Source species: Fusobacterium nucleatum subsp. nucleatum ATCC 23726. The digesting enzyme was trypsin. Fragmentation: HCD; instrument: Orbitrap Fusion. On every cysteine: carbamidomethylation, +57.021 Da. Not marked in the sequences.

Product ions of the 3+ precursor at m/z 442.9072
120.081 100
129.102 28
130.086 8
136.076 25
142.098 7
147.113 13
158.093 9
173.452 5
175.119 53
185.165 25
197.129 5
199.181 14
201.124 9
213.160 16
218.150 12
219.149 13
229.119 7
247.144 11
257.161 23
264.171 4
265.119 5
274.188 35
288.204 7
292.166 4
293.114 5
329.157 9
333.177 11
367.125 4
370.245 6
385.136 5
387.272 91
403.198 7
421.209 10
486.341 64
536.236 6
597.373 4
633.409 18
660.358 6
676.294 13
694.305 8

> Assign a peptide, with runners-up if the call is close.
KYEDGTFVIVR [99%]

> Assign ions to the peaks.
120.081,imm(F)
136.076,imm(Y)
158.093,y1-NH3
175.119,y1
185.165,int. VI-CO
213.160,int. VI
219.149,int. FV-CO
247.144,int. FV
257.161,y2-NH3
264.171,a2
265.119,int. YE-CO
274.188,y2
292.166,b2
293.114,int. YE
370.245,y3-NH3
387.272,y3
403.198,b3-H2O
421.209,b3
486.341,y4
536.236,b4
633.409,y5
676.294,b6-H2O
694.305,b6

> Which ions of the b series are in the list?
b2, b3, b4 and b6.

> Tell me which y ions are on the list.
y1, y2, y3, y4 and y5.